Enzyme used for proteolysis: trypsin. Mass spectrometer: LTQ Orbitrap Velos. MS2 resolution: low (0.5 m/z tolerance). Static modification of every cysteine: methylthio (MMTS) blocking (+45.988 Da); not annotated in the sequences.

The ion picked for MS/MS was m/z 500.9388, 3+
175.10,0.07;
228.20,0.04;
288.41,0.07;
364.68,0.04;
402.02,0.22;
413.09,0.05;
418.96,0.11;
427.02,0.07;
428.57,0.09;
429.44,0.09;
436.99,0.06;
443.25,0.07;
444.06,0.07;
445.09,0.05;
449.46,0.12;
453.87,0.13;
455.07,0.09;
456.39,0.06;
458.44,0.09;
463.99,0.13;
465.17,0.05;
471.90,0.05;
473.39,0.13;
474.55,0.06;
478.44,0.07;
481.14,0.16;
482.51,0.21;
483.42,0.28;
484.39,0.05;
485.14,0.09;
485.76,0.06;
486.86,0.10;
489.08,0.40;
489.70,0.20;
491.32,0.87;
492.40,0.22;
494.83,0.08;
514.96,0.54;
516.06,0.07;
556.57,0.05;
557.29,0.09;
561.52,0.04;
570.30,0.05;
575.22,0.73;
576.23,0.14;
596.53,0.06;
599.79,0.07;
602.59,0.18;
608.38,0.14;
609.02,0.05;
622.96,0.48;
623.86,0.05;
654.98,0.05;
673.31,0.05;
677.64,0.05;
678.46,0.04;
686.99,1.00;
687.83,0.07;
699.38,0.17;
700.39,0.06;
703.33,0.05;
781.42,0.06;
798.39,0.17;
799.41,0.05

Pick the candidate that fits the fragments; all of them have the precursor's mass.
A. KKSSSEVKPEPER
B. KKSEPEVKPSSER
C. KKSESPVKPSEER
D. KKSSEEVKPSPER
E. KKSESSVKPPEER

B, namely KKSEPEVKPSSER.

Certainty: almost certain, 99%
What each peak is: 175.10 y1 | 402.02 y7++ | 458.44 y12+++ | 463.99 b8++ | 473.39 b4 | 514.96 y9++ | 557.29 y5-H2O | 570.30 b5 | 575.22 y5 | 576.23 y5 isotope | 622.96 y11++ | 686.99 y12++ | 699.38 b6 | 700.39 b6 isotope | 703.33 y6 | 798.39 b7 | 799.41 b7 isotope